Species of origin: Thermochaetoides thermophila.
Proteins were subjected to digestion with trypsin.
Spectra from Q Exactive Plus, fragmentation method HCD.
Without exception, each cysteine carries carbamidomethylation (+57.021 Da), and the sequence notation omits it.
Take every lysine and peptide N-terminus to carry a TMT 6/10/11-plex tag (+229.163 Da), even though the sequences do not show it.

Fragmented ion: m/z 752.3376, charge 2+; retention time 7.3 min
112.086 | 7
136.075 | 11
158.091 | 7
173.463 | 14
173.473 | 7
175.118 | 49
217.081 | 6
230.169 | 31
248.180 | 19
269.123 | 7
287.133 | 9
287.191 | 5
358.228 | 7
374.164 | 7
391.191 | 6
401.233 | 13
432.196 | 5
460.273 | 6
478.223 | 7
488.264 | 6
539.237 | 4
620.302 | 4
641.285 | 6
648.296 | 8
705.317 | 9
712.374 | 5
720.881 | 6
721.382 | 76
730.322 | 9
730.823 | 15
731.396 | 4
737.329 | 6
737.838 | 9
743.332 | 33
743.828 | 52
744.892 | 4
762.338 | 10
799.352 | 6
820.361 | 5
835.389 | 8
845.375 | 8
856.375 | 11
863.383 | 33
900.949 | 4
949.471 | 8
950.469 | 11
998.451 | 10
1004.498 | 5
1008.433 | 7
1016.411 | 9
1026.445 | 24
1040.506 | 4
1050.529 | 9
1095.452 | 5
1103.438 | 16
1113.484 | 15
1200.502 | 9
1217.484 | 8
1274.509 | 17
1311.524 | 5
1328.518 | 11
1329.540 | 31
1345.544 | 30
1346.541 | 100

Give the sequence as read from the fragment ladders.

The neutral mass of the precursor (m/z 752.3376, 2+) is 1502.661 Da.

For the y series, read from the C-terminus and start from water plus a proton (19.018):
y1 175.118: +156.100 = R
y3 391.191: +216.073 = tentatively D + T, or E + S, order unknown
y4 478.223: +87.032 = S
y5 641.285: +163.062 = Y
y7 799.352: +158.067 = tentatively A + S, or G + T, order unknown
y8 856.375: +57.023 = G
y9 1016.411: +160.036 = C(+57.02)
y10 1103.438: +87.027 = S
y11 1217.484: +114.046 = N
Step from the last y ion to MH+: 286.18 = G with the terminal +229.16

b ions in order from the N-terminus, measured from a proton (1.007):
b1 287.191: +286.184 = G with the terminal +229.16
b2 401.233: +114.042 = N
b3 488.264: +87.031 = S
b4 648.296: +160.032 = C(+57.02)
b5 705.317: +57.021 = G
b6 762.338: +57.021 = G
b7 863.383: +101.045 = T
b8 1026.445: +163.062 = Y
b9 1113.484: +87.039 = S
b10 1200.502: +87.018 = S
b11 1329.540: +129.038 = E
How far from the last b ion to MH+ minus water? 156.12 = R

The peptide matched here is GNSCGGTYSSER; its mass is calculated as 1502.662 Da.

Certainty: confident
Fragment matches: {"112.086": "immonium R-NH3", "136.075": "immonium Y", "158.091": "y1-NH3", "175.118": "y1", "217.081": "internal-SE", "230.169": "tag ion", "287.133": "y2-NH3", "287.191": "b1", "374.164": "y3-NH3", "391.191": "y3", "401.233": "b2", "460.273": "a3", "478.223": "y4", "488.264": "b3", "620.302": "a4", "641.285": "y5", "648.296": "b4", "705.317": "b5", "743.332": "precursor-H2O^2", "743.828": "precursor-NH3^2", "762.338": "b6", "799.352": "y7", "835.389": "a7", "845.375": "b7-H2O", "856.375": "y8", "863.383": "b7", "998.451": "a8", "1008.433": "b8-H2O", "1016.411": "y9", "1026.445": "b8", "1103.438": "y10", "1113.484": "b9", "1200.502": "b10", "1217.484": "y11", "1329.540": "b11"}